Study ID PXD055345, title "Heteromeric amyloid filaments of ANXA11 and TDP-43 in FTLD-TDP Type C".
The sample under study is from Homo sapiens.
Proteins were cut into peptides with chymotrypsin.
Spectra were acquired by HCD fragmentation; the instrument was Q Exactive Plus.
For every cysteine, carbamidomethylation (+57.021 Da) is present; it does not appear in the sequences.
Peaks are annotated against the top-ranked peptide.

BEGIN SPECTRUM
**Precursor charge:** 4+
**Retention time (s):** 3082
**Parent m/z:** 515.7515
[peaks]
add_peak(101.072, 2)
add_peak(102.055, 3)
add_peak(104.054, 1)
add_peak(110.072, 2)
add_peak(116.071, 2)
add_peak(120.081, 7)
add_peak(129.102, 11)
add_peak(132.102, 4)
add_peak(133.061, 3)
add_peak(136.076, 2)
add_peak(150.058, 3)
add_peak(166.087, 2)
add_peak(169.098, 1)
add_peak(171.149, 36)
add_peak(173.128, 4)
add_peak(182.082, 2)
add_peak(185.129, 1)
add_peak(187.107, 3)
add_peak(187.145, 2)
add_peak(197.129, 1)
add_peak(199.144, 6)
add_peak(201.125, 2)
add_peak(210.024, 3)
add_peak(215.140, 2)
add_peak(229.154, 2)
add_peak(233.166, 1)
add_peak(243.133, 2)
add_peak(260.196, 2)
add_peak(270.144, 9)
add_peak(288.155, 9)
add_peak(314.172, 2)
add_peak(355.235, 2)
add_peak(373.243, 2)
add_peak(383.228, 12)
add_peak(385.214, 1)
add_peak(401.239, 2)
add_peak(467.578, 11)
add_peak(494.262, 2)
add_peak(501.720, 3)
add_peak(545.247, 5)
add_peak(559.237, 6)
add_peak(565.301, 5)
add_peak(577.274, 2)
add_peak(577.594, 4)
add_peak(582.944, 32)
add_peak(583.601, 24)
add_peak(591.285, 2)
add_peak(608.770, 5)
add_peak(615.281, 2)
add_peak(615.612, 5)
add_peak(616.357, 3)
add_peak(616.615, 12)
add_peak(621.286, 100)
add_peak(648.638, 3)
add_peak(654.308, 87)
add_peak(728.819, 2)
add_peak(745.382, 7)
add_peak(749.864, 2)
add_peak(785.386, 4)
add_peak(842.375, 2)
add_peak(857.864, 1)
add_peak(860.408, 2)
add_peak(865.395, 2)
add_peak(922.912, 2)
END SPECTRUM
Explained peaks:
132.102	y1 +L
745.382	y6
860.408	y7 +D
565.301	y9^2 +RI
467.578	y11^3 +RD
582.944	y14^3 +CAD
621.286	y15^3 +D
654.308	y16^3 +V
199.144	b2 +VV
314.172	b3 +D
243.133	y2-18
749.864	y12-17^2
785.386	y13-17^2
865.395	y14-17^2
922.912	y15-17^2
171.149	a2
101.072	imm(Q)
102.055	imm(E)
Peptide: VVDCADRDRIDEARQEL (very high, 99%)
Modified residues: only the fixed ones
Molecular formula: C82H138N28O32S
Calculated mass: 2058.9753 Da
Mass error: +0.8 ppm
Intensity explained: 63%
Backbone bonds with an ion: 8 of 16
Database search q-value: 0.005
Protein: ADP-ribosylation factor 6 (ARF6, P62330)
Residues: 87-103
Order not shown by the fragments: C4-D6, R7-D8, R9-I10, E12-E16